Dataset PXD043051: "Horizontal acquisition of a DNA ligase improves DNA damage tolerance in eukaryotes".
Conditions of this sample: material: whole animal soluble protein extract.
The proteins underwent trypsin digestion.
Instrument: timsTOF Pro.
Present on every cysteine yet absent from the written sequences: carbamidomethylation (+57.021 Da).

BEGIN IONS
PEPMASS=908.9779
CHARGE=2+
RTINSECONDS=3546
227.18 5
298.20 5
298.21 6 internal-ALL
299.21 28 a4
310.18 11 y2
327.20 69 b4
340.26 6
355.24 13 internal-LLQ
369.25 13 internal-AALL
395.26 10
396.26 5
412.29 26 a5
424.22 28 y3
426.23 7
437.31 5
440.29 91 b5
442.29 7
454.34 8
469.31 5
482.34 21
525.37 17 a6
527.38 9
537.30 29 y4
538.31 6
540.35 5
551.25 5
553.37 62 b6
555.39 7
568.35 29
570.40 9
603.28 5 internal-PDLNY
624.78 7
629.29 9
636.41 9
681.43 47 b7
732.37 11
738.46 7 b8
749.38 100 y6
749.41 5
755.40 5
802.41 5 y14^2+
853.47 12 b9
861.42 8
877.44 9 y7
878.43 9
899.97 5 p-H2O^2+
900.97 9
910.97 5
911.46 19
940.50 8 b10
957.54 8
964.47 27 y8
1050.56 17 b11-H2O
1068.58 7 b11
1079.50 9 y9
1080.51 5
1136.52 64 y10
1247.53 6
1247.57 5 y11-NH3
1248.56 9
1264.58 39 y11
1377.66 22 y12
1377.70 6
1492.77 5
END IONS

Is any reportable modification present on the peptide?
No, none to report.

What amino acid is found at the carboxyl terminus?
Lysine (K).

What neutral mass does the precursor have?
1815.941 Da, obtained as 2 × (m/z − 1.00728).

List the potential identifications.
AAALLLQGDSQPDLNYK
Posterior probability: 99%
Lower-ranked matches: none close

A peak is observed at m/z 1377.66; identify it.
The ion y12 accounts for m/z 1377.66: the last 12 residues (LQGDSQPDLNYK), charge 1+.